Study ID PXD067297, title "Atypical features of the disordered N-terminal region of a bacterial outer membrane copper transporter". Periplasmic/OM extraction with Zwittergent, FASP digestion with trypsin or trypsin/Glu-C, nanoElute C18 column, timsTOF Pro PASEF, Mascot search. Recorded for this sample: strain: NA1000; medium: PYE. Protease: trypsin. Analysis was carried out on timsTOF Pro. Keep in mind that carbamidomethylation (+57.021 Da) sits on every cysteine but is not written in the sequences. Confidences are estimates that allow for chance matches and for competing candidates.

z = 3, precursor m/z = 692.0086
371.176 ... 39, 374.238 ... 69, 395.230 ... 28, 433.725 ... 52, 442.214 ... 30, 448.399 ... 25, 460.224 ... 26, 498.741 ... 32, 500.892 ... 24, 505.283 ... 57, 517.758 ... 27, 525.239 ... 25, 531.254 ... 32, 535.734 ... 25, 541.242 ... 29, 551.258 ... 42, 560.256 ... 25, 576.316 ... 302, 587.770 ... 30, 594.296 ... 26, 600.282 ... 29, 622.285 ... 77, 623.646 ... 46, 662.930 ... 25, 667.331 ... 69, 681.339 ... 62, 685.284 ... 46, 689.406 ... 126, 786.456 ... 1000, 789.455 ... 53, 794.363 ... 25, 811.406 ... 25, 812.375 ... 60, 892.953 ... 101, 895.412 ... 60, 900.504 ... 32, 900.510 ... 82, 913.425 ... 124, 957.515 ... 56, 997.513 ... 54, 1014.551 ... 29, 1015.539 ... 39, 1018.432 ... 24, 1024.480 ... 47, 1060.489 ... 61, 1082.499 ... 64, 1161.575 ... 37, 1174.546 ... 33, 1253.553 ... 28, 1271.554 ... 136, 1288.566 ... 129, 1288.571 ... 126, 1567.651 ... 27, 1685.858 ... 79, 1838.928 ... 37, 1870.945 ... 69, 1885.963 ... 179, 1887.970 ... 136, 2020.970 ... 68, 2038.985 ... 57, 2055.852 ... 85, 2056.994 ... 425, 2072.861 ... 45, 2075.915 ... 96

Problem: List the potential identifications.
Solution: GMTVAAHGSTFGGNPLAMAVGK
Certainty: 99%

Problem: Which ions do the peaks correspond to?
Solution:
ion	m/z
b4-H2O	371.176
y4	374.238
b5-H2O	442.214
b5	460.224
y5	505.283
b6	531.254
y6	576.316
b13++	587.770
y7	689.406
y8	786.456
b9-H2O	794.363
b9	812.375
y19++	892.953
b10-H2O	895.412
y9	900.504
b10	913.425
y10	957.515
y11-NH3	997.513
y11	1014.551
b11	1060.489
b13	1174.546
b14-NH3	1271.554
b14	1288.571
y18	1685.858
y20	1885.963